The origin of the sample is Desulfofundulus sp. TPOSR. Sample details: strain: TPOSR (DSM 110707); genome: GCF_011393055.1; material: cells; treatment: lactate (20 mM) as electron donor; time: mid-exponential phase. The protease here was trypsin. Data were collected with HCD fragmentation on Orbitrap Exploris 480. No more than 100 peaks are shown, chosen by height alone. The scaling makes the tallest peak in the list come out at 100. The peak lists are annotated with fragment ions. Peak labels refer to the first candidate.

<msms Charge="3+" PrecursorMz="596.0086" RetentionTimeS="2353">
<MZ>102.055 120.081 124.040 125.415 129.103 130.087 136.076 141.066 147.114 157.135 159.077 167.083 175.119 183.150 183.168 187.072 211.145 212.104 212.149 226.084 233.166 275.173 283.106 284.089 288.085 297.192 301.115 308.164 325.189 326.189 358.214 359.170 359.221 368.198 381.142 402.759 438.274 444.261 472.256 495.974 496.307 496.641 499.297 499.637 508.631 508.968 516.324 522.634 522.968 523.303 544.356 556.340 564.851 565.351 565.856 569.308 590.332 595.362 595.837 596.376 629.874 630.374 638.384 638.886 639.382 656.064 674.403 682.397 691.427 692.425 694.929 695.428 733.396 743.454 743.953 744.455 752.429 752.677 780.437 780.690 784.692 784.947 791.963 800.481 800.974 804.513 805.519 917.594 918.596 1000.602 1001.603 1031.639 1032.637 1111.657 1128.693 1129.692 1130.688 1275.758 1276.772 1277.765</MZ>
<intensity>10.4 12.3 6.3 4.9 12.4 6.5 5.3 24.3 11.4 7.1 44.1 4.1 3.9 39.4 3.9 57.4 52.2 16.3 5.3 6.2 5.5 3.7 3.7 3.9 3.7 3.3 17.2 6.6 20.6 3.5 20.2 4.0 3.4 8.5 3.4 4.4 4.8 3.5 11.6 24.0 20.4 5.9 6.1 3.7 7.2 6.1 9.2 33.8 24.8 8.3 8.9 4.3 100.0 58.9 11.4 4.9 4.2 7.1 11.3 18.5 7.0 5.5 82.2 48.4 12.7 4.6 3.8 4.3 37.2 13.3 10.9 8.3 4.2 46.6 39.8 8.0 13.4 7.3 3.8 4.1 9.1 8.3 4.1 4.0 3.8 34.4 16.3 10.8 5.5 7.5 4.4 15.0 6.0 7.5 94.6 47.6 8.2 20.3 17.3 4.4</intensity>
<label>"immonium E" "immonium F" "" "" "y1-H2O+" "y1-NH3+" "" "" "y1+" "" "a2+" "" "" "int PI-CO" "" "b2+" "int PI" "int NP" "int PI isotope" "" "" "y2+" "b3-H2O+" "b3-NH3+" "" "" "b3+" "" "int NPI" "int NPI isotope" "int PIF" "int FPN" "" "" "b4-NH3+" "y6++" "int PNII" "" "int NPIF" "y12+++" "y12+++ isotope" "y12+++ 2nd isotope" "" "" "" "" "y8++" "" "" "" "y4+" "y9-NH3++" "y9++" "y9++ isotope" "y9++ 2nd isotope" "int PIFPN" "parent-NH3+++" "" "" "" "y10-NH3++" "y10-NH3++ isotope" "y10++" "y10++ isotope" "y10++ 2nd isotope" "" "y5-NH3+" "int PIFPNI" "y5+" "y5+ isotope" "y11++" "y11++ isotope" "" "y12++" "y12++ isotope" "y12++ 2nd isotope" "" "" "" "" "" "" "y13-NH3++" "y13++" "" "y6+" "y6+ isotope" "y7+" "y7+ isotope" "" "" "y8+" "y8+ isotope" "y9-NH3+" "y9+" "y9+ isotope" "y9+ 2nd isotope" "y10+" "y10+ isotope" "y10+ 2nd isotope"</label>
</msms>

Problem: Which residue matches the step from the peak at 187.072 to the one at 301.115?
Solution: With a residue mass of 114.043, asparagine (N) matches the gap of 114.043.

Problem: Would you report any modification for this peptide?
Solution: No reportable modification.

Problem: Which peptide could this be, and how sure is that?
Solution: GENPIFPNIIFRLQK 0.99